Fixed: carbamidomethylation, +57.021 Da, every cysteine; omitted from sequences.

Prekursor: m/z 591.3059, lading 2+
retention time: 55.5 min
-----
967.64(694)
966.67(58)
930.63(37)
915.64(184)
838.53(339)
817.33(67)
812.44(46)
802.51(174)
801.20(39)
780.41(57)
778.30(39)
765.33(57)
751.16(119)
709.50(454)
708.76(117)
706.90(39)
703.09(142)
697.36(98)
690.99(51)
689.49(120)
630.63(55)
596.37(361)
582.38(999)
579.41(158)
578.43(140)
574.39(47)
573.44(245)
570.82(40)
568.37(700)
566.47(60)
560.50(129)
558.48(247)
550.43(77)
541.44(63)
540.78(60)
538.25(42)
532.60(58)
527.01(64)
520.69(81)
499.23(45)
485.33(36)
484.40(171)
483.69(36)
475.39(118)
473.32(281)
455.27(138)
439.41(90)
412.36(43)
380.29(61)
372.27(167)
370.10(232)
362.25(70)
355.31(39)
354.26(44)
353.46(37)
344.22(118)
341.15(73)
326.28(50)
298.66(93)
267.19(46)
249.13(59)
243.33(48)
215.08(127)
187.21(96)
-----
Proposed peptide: TLEELPENAR[Label:13C(6)15N(4)] (confidence 0.99)
Mods: a heavy SILAC label on R10
Monoisotopic mass: 1180.5963 Da
Source protein: Adenylosuccinate synthetase (purA, P65884)
Protein positions: 385-394
Species: Staphylococcus aureus
Fragment assignments: 582.38 -> prec-H2O^2 | 568.37 -> b_5-H2O | 967.64 -> y_8 | 709.50 -> y_6 | 596.37 -> y_5 | 838.53 -> y_7 | 473.32 -> b_4 | 484.40 -> y_8^2 | 579.41 -> y_5-NH3 | 578.43 -> y_5-H2O | 455.27 -> b_4-H2O | 215.08 -> b_2 | 344.22 -> b_3 | 475.39 -> y_8-H2O^2 | 187.21 -> a_2 | 298.66 -> y_5^2 | 326.28 -> b_3-H2O | 812.44 -> b_7 | 499.23 -> y_4

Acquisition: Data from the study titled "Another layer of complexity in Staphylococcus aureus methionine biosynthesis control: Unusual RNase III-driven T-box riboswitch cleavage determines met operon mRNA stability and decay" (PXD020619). This sample is of Staphylococcus aureus subsp. aureus str. Newman origin. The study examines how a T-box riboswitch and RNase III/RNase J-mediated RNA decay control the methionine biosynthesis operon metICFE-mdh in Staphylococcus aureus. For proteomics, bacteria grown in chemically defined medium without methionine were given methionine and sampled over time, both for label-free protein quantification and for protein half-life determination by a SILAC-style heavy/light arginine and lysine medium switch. The protein sample was treated with trypsin for digestion. Fragmentation: CID. Fragments were measured at unit resolution, so match them within 0.5 m/z.